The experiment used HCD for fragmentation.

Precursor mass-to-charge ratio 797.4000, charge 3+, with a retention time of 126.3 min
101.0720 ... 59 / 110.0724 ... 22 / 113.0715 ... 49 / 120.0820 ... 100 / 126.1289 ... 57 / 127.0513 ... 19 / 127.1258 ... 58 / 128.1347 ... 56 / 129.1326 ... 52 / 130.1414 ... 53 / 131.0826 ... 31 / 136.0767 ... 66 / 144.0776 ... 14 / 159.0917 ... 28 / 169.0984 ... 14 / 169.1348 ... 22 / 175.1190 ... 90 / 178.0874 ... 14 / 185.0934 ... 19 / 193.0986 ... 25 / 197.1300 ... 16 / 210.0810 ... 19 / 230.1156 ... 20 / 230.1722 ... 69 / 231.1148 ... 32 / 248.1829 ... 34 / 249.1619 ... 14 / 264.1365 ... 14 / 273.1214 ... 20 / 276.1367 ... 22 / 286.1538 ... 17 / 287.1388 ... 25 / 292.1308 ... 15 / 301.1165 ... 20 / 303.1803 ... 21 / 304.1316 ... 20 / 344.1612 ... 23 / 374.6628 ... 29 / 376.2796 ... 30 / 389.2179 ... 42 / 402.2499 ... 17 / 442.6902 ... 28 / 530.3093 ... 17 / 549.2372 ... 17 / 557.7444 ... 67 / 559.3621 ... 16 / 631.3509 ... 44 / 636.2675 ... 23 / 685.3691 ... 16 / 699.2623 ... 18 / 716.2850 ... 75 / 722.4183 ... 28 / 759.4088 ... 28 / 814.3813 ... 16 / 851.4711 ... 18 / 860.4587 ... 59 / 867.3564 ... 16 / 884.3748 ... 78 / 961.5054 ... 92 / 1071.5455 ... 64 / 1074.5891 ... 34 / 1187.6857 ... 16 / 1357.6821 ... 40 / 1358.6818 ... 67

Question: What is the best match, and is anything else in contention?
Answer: [Carbamyl]-ANEDKDPAFTALLTTQTQVQR
Est. probability: 99%

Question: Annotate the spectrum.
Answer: 101.0720 immonium Q, 120.0820 immonium F, 175.1190 y1, 286.1538 y2-NH3, 292.1308 b5-H2O 2+, 303.1803 y2, 402.2499 y3, 442.6902 b8 2+, 530.3093 y4, 557.7444 b10-H2O 2+, 631.3509 y5, 699.2623 b6-NH3, 716.2850 b6, 759.4088 y6, 860.4587 y7, 867.3564 b8-NH3, 884.3748 b8, 961.5054 y8, 1074.5891 y9, 1187.6857 y10

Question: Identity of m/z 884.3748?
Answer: m/z 884.3748 corresponds to b8, i.e. the first 8 residues (ANEDKDPA), charge 1+.

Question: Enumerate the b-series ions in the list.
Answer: b6 and b8.